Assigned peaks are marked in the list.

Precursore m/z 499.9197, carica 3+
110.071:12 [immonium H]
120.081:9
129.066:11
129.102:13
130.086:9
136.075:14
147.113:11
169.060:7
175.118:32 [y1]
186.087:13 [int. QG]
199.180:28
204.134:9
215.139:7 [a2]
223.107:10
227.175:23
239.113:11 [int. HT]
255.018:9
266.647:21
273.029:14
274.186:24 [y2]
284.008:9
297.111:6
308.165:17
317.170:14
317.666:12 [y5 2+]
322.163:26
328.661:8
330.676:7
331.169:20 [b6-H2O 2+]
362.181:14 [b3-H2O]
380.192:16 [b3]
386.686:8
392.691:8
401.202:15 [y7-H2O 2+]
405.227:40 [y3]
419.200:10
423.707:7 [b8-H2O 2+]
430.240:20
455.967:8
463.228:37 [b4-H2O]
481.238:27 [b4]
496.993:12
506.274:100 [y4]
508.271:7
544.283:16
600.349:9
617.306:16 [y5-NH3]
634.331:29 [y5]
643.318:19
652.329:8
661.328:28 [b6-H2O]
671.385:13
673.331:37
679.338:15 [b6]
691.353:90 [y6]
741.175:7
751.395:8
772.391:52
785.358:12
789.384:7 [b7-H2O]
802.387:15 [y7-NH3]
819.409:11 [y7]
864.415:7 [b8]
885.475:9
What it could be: {"ELHTPTQGQTMVR": 0.99}
Mods: none; Elemental formula: C62H104N20O21S; Precursor mass error: -2.2 ppm; Protein match: UNC5C-like protein (UNC5CL, Q8IV45); Organism: Homo sapiens; Residues whose order the peaks leave open: E1-H3, P5-T6

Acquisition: The biological material was derived from Homo sapiens. Which fragmentation method? HCD.